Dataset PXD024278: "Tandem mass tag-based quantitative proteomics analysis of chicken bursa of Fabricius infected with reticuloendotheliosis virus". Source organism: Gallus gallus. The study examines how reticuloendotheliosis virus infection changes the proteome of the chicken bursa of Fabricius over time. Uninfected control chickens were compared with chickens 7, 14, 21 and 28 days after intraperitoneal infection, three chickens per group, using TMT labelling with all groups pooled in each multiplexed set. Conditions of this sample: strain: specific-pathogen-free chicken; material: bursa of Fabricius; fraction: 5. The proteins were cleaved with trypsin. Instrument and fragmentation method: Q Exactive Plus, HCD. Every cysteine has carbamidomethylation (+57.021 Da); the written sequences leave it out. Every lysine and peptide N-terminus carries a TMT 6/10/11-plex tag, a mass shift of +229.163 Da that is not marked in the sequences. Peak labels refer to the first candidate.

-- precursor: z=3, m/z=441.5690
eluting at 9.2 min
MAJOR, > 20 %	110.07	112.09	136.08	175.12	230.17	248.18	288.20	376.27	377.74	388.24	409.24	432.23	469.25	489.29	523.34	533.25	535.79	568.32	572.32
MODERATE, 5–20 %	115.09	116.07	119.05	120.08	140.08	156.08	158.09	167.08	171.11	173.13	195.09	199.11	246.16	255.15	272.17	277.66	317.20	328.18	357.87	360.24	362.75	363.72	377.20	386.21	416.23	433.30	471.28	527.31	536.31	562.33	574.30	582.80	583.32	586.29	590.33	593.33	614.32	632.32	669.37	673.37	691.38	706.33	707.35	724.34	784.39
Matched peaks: 175.12 = y1, 272.17 = y2, 386.21 = y3, 533.25 = y4, 632.32 = y5, 317.20 = b1, 388.24 = b2, 489.29 = b3, 590.33 = b4, 691.38 = b5, 158.09 = y1-NH3, 255.15 = y2-NH3, 469.25 = y4-CH4SO, 568.32 = y5-CH4SO, 669.37 = y6-CH4SO, 471.28 = b3-H2O, 572.32 = b4-H2O, 673.37 = b5-H2O, 360.24 = a2, 112.09 = immonium R-NH3, 230.17 = intact tag
Best hit: SATTTVM[Oxidation]NPR
Certainty: secure, 99%
Elemental formula: C51[13C]4H96N15[15N]O19S | Monoisotopic mass: 1321.6863 Da | Mass error: -0.8 ppm | Intensity explained: 39% | Bond coverage: 9 of 9 | Neutral mass: 1321.685 Da | Residues the ladder does not order: none